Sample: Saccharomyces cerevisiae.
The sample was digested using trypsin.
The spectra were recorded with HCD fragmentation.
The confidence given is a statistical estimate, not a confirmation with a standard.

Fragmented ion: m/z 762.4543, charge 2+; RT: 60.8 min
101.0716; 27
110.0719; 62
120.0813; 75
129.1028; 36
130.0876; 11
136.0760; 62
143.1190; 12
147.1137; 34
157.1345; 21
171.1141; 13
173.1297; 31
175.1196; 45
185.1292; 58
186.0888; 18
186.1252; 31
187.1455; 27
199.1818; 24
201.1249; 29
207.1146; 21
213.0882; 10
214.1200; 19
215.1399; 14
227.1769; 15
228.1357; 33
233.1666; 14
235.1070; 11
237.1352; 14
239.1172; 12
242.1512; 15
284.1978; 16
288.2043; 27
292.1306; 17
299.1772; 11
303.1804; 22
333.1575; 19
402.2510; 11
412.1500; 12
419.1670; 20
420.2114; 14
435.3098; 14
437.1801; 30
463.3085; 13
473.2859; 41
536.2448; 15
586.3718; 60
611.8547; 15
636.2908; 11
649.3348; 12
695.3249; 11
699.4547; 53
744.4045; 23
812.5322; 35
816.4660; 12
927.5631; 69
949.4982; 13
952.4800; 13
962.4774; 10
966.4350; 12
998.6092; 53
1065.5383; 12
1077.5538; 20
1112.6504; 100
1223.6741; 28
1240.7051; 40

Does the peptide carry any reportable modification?
None to report.

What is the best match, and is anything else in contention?
LAVQNADLIIAVGAR
Confidence in the match: firm, 99%

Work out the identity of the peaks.
175.12,y1
303.18,y3
402.25,y4
473.29,y5
586.37,y6
699.45,y7
812.53,y8
927.56,y9
998.61,y10
1112.65,y11
1240.71,y12
185.13,b2
284.20,b3
1223.67,y12-NH3
611.85,y12-H2O 2+
157.13,a2
143.12,internal AV-CO
171.11,internal AV
186.09,internal NA
199.18,internal LI-CO
227.18,internal LI
228.14,internal VQ
101.07,imm Q

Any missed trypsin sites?
Missed sites: 0.

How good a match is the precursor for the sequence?
Expected m/z 762.4488; deviation +7.2 ppm.